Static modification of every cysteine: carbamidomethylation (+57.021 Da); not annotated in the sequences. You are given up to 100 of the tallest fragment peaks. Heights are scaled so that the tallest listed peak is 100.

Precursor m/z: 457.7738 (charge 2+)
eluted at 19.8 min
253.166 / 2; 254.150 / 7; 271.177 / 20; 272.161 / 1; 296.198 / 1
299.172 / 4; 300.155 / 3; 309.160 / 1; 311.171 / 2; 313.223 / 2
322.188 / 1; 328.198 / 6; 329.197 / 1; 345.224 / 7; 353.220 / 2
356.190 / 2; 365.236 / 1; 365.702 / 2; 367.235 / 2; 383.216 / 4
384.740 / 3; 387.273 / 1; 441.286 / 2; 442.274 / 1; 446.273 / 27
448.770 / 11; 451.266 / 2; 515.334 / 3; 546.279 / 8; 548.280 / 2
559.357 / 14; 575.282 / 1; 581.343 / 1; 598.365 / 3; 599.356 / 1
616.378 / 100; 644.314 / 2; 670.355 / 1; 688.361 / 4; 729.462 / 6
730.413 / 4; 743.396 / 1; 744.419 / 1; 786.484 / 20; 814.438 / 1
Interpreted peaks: 254.150 -> internal-GLT-H2O, 271.177 -> y5-H2O++, 272.161 -> internal-GLT, 299.172 -> b4+, 328.198 -> y3-NH3+, 345.224 -> y3+, 356.190 -> b5+, 365.236 -> y7++, 384.740 -> y8-H2O++, 446.273 -> y4+, 448.770 -> precursor-H2O++, 451.266 -> b6-H2O+, 559.357 -> y5+, 598.365 -> y6-H2O+, 599.356 -> y6-NH3+, 616.378 -> y6+, 729.462 -> y7+, 786.484 -> y8+
Possible sequences: {"GAGLGLTVAR": "99%"}
Mods: none
Monoisotopic mass: 913.5345 Da
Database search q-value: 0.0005
From protein: histidine kinase (MXAN_5715, Q1D0H0)
Position in protein: 357-366
Organism: Myxococcus xanthus
Neutral mass: 913.533 Da

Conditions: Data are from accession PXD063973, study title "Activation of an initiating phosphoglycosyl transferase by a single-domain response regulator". The sample originates from Myxococcus xanthus DK 1622. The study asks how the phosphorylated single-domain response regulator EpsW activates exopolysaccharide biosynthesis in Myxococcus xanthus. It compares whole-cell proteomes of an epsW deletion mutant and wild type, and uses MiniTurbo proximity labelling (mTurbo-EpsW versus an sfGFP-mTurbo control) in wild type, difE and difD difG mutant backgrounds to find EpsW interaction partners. Sample details: strain: DK1622 background; material: cells. The peptides come from proteins digested with trypsin. Spectra were recorded on Orbitrap Exploris 480 using HCD fragmentation.